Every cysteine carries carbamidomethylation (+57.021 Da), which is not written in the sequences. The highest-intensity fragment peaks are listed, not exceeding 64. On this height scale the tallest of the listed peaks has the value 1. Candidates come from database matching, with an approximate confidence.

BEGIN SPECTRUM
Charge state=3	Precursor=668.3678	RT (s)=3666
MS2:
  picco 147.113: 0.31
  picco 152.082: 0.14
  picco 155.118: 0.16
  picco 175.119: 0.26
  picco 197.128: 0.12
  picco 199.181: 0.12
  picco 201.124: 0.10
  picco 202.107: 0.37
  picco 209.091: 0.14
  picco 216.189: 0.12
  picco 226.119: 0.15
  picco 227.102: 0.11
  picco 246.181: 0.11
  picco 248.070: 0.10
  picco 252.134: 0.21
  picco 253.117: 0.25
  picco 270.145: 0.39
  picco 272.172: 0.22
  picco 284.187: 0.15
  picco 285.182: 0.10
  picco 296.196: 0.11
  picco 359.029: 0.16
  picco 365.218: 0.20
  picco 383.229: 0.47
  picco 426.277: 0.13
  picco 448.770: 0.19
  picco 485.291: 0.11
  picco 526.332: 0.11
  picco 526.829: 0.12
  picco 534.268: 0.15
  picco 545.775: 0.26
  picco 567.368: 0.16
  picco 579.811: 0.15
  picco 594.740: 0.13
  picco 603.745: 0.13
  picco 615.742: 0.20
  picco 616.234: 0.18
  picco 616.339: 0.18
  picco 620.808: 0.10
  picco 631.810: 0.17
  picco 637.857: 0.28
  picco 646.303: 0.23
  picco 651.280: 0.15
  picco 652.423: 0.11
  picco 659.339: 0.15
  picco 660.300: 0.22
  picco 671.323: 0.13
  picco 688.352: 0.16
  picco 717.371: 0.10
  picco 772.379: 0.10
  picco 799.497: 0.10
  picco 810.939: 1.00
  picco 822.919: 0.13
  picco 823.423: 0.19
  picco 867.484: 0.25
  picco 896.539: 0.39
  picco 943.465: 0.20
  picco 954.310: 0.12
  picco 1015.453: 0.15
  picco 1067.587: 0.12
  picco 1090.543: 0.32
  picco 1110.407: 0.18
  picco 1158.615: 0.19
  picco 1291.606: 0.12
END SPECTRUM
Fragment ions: y1 = 147.113; y2 = 246.181; y9 = 1067.587; y14^2 = 810.939; y15^2 = 867.484; b2 = 270.145; b3 = 383.229; b7 = 823.423; b14^2 = 822.919; b2-H2O = 252.134; b2-NH3 = 253.117; b3-H2O = 365.218
Best candidate: [Delta:H(2)C(2)]-DKLPQSQLSHQDLQLVK
Match confidence: 40%
Measured neutral mass: 2002.082 Da

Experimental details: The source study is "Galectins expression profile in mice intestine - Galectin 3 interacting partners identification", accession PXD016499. Biological source: Mus musculus. Conditions of this sample: strain: C57BL/6; material: jejunum enterocytes. Digested with trypsin. The peptide ions were fragmented by HCD.